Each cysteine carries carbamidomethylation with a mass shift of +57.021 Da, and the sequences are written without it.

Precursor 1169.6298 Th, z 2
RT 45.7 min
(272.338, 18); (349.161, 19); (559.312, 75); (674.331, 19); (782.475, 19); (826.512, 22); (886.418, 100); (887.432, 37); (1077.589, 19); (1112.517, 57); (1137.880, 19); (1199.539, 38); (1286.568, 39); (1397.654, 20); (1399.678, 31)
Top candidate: TVLLSIQALLSSPEPDDPLDSK, probability 0.90
Molecular formula: C103H172N24O37; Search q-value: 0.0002; Residues whose order the peaks leave open: T1-A8, P13-E14, P15-D16, P18-K22
Annotated peaks:
ion	m/z
y(5)	559.312
y(6)	674.331
b(8)	826.512
y(8)	886.418
y(10)	1112.517
y(11)	1199.539
y(12)	1286.568
y(13)	1399.678

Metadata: The protease used was trypsin. Fragmentation used: HCD.